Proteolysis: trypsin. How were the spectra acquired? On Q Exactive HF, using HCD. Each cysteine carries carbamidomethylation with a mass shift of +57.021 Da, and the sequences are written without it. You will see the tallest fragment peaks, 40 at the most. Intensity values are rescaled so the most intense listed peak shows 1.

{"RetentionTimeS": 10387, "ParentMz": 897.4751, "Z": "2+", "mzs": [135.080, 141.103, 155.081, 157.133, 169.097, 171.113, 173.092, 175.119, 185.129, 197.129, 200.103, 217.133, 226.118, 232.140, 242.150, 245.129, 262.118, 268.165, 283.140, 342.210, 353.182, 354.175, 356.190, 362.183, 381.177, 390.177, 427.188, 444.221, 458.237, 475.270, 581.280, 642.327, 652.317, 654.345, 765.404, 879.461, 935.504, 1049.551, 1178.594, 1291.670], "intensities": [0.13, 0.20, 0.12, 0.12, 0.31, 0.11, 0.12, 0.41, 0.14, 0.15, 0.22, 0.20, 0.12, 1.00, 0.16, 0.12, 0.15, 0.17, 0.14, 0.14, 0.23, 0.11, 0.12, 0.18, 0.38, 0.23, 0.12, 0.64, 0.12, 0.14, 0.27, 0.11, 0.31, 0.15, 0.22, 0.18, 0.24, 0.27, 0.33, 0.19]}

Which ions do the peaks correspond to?
175.119: y1, 232.140: y2, 444.221: y4, 581.280: y5, 652.317: y6, 765.404: y7, 935.504: y9, 1049.551: y10, 1178.594: y11, 1291.670: y12, 171.113: b2, 157.133: AI-CO internal, 185.129: AI internal, 242.150: GAI internal, 262.118: GFG internal

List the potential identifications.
{"IGFGGAIENGLIAHPDGR": "99%"}

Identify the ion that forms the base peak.
m/z 232.140 is due to y2, that is, the last 2 residues (GR), charge 1+.

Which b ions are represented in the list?
b2.

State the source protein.
Cilia- and flagella-associated protein 52 (CFAP52, A8ILK1), residues 11 to 28 (other genes whose proteins hold it: 1).

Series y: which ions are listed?
y1, y2, y4, y5, y6, y7, y9, y10, y11 and y12.